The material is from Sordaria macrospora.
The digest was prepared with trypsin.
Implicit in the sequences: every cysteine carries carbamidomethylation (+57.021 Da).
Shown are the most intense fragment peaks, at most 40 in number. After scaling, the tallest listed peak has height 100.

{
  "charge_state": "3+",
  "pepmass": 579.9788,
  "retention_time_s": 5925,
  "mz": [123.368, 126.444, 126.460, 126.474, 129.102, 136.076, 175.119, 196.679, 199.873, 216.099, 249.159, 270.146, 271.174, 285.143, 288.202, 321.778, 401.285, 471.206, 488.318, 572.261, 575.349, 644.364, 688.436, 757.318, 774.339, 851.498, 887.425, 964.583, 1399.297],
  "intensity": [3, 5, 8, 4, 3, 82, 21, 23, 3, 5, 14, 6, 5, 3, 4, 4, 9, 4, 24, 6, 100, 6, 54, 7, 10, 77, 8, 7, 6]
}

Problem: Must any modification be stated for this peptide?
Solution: No reportable modification.

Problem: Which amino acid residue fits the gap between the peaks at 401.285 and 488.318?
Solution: Between the peaks lies a gap of 87.033, matching serine (S), for which the residue mass is 87.032.

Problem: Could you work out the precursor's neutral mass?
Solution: 1736.915 Da, obtained as 3 × (m/z − 1.00728).

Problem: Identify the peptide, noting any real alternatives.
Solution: TNDQLMAIYLSSLIR
Probability: 99%

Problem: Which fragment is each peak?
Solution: 136.076 is Y immonium | 175.119 is y1 | 216.099 is b2 | 271.174 is y2-17 | 288.202 is y2 | 401.285 is y3 | 488.318 is y4 | 572.261 is b5 | 575.349 is y5 | 688.436 is y6 | 757.318 is b7-17 | 774.339 is b7 | 851.498 is y7 | 887.425 is b8 | 964.583 is y8

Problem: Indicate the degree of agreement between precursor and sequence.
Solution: The deviation from the calculated m/z of 579.9783 is +0.8 ppm.

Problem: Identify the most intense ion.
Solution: What appears at m/z 575.349 is y5, namely the last 5 residues (SSLIR), charge 1+.

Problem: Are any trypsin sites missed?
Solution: None were missed.